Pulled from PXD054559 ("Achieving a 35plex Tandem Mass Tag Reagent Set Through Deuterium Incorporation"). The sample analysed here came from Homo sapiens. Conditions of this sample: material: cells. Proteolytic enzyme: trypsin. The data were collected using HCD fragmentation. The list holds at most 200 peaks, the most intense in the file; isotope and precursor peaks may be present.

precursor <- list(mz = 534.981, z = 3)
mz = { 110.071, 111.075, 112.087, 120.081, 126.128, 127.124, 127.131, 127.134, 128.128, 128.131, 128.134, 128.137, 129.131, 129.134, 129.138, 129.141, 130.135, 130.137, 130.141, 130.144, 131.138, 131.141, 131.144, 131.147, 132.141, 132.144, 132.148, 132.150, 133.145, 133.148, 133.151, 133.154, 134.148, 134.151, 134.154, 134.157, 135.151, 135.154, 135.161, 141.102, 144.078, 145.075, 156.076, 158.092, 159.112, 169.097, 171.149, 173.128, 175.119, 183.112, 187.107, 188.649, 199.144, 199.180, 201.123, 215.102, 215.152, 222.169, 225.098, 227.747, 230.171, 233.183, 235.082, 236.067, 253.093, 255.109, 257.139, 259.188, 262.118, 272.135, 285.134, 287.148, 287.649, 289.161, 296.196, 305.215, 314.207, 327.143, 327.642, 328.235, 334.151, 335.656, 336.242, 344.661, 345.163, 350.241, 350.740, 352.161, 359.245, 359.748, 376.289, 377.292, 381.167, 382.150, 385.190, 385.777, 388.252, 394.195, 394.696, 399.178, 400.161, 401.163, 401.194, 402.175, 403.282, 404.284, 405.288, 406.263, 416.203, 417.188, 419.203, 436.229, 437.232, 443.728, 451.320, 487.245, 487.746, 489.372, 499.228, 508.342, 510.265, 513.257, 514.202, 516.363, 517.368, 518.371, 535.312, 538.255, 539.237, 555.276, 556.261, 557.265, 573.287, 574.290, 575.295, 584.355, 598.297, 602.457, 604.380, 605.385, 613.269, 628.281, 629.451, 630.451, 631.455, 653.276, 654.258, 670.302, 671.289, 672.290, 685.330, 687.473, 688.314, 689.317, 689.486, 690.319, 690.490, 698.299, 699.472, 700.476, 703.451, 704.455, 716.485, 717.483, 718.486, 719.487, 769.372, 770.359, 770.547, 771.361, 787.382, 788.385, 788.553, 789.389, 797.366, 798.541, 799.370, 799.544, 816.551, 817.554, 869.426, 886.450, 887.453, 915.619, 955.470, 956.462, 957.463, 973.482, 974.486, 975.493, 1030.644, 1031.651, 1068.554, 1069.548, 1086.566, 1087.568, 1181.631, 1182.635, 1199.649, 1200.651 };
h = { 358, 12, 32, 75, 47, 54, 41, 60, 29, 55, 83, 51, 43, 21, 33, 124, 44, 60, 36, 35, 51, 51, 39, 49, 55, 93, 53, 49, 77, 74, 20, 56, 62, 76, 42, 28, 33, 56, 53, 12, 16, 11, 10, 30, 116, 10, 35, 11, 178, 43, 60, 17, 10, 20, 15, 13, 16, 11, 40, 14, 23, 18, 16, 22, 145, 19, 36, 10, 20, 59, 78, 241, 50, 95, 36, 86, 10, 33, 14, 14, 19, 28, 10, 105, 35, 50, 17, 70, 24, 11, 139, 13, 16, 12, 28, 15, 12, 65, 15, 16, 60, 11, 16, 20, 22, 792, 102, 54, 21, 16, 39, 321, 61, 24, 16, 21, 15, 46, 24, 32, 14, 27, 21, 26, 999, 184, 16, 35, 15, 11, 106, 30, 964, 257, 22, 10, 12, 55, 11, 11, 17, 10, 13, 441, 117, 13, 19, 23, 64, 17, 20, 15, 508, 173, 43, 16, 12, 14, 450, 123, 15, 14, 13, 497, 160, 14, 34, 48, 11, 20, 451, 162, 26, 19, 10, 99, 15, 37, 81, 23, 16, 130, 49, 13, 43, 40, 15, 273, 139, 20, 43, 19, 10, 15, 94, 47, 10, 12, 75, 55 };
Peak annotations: {"175.119": "y(1)", "289.161": "y(2)", "436.229": "y(3)", "573.287": "y(4)", "287.148": "y(4)++", "688.314": "y(5)", "344.661": "y(5)++", "787.382": "y(6)", "394.195": "y(6)++", "886.450": "y(7)", "443.728": "y(7)++", "973.482": "y(8)", "487.245": "y(8)++", "1086.566": "y(9)", "1199.649": "y(10)", "404.284": "b(1)", "517.368": "b(2)", "630.451": "b(3)", "717.483": "b(4)", "816.551": "b(5)", "915.619": "b(6)", "1030.644": "b(7)", "584.355": "b(8)++", "158.092": "y(1)-NH3", "272.135": "y(2)-NH3", "419.203": "y(3)-NH3", "555.276": "y(4)-H2O", "556.261": "y(4)-NH3", "670.302": "y(5)-H2O", "671.289": "y(5)-NH3", "335.656": "y(5)-H2O++", "769.372": "y(6)-H2O", "770.359": "y(6)-NH3", "385.190": "y(6)-H2O++", "869.426": "y(7)-NH3", "955.470": "y(8)-H2O", "956.462": "y(8)-NH3", "1068.554": "y(9)-H2O", "1069.548": "y(9)-NH3", "1181.631": "y(10)-H2O", "1182.635": "y(10)-NH3", "699.472": "b(4)-H2O", "798.541": "b(5)-H2O", "376.289": "a(1)", "489.372": "a(2)", "602.457": "a(3)", "689.486": "a(4)", "788.553": "a(5)", "159.112": "internal SV-CO", "169.097": "internal SV-H2O", "171.149": "internal VV-CO", "173.128": "internal LS-CO", "183.112": "internal LS-H2O", "187.107": "internal SV", "199.144": "internal VV", "201.123": "internal LS", "215.102": "internal VD", "225.098": "internal DH-CO", "253.093": "internal DH", "257.139": "internal HF-CO", "262.118": "internal FN", "285.134": "internal HF", "296.196": "internal LLS-H2O", "314.207": "internal LLS", "352.161": "internal VDH", "399.178": "internal HFN", "400.161": "internal DHF", "499.228": "internal VDHF", "514.202": "internal DHFN", "110.071": "immonium H", "112.087": "immonium R-NH3", "120.081": "immonium F", "305.215": "tag ion", "126.128": "tag reporter", "127.124": "tag reporter", "127.131": "tag reporter", "127.134": "tag reporter", "128.128": "tag reporter", "128.131": "tag reporter", "128.134": "tag reporter", "128.137": "tag reporter", "129.131": "tag reporter", "129.134": "tag reporter", "129.138": "tag reporter", "129.141": "tag reporter", "130.135": "tag reporter", "130.137": "tag reporter", "130.141": "tag reporter", "130.144": "tag reporter", "131.138": "tag reporter", "131.141": "tag reporter", "131.144": "tag reporter", "131.147": "tag reporter", "132.141": "tag reporter", "132.144": "tag reporter", "132.148": "tag reporter", "132.150": "tag reporter", "133.145": "tag reporter", "133.148": "tag reporter", "133.151": "tag reporter", "133.154": "tag reporter", "134.148": "tag reporter", "134.151": "tag reporter", "134.154": "tag reporter", "134.157": "tag reporter", "135.151": "tag reporter", "135.154": "tag reporter", "135.161": "tag reporter", "111.075": "immonium H isotope", "287.649": "y(4)++ isotope", "345.163": "y(5)++ isotope", "377.292": "a(1) isotope", "394.696": "y(6)++ isotope", "401.163": "internal DHF isotope", "405.288": "b(1) isotope", "437.232": "y(3) isotope", "487.746": "y(8)++ isotope", "518.371": "b(2) isotope", "557.265": "y(4)-NH3 isotope", "574.290": "y(4) isotope", "575.295": "y(4) 2nd isotope", "631.455": "b(3) isotope", "672.290": "y(5)-NH3 isotope", "689.317": "y(5) isotope", "690.319": "y(5) 2nd isotope", "690.490": "a(4) isotope", "700.476": "b(4)-H2O isotope", "718.486": "b(4) isotope", "719.487": "b(4) 2nd isotope", "771.361": "y(6)-NH3 isotope", "788.385": "y(6) isotope", "789.389": "y(6) 2nd isotope", "799.544": "b(5)-H2O isotope", "817.554": "b(5) isotope", "887.453": "y(7) isotope", "957.463": "y(8)-NH3 isotope", "974.486": "y(8) isotope", "975.493": "y(8) 2nd isotope", "1031.651": "b(7) isotope", "1087.568": "y(9) isotope", "1200.651": "y(10) isotope"}
Peptide candidates:
1. (+304.21)-VLLSVVDHFNR: very strong
Elemental formula: C67[13C]7H120N18[15N]2O19
Calculated monoisotopic mass: 1601.9214 Da
Share of listed intensity explained: 93%
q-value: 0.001
Protein's organism: Homo sapiens
Residues whose order the peaks leave open: none